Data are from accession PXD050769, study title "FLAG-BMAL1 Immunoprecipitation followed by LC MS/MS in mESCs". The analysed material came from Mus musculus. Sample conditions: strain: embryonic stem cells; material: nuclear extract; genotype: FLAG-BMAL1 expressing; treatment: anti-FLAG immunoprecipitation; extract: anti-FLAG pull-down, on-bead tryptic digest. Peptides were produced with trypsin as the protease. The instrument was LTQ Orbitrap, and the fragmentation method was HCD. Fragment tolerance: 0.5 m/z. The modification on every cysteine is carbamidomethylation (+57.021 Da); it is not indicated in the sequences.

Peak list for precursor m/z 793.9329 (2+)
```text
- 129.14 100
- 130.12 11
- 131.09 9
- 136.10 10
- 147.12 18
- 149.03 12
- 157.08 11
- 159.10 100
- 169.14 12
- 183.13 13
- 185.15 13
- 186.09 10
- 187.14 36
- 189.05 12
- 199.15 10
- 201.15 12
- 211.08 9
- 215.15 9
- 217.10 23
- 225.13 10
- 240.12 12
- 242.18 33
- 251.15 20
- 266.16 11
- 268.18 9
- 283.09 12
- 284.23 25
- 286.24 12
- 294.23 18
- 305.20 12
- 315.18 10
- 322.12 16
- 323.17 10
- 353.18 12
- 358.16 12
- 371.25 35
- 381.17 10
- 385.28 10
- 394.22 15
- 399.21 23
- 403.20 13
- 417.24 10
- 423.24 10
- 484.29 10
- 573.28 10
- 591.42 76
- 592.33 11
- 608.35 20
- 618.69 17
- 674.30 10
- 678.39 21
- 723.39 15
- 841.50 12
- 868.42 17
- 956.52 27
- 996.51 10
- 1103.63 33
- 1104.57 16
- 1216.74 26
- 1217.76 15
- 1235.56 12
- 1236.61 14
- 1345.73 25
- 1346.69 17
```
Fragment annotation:
- y1+ +K, 147.12
- y2+ +H, 284.23
- y5+ +PPL, 591.42
- y6+ +S, 678.39
- y7+ +Y, 841.50
- y8+ +D, 956.52
- y9+ +F, 1103.63
- y10+ +L, 1216.74
- y11+ +E, 1345.73
- b2+ +LK, 242.18
- b3+ +E, 371.25
- b4+ +L, 484.29
- b8+, 996.51
- y1-H2O+, 129.14
- y2-H2O+, 266.16
- b2-NH3+, 225.13
- b3-H2O+, 353.18
- immonium Y, 136.10
- y5+ M+1, 592.33
- y9+ M+1, 1104.57
- y10+ M+1, 1217.76
- y11+ M+1, 1346.69
Candidates, best first:
* LKELFDYSPPLHK (confidence 99%)
Modifications: none | Molecular formula: C76H115N17O20 | Mass error: +0.5 ppm | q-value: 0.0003 | Observed mass: 1585.851 Da